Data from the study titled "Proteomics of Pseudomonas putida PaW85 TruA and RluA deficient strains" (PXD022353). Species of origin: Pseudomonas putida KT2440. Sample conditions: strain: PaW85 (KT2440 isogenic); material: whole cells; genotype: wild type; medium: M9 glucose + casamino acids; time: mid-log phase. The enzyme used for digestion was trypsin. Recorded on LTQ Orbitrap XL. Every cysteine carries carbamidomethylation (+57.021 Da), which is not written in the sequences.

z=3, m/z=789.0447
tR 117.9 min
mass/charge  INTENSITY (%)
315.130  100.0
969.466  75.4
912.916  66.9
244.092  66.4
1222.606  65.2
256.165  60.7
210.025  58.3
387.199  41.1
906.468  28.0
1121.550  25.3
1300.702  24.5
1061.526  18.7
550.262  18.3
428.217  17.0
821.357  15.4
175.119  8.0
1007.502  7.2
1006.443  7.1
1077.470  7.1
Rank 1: DQALIAISHAHMAGGAVSEDSER
Estimated confidence: 0.90
PTMs: none; Monoisotopic mass: 2364.1128 Da; Error: -0.2 ppm; Bonds covered: 8 of 22; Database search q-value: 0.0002; Source protein: Nuclease SbcCD subunit D (sbcD, Q88LB0); Taxon: Pseudomonas putida; Neutral mass: 2364.112 Da
Marked peaks: {"175.119": "y1", "244.092": "b2", "315.130": "b3", "428.217": "b4", "821.357": "y7", "912.916": "y18++", "969.466": "y19++", "1006.443": "y10", "1061.526": "y21++", "1077.470": "y11"}
Apparently also in the isolation window: VGVVTNTGSIVYPDR [z=2] - b3 256.165, y3 387.199, y4 550.262, y8 906.468, y10 1121.550, y11 1222.606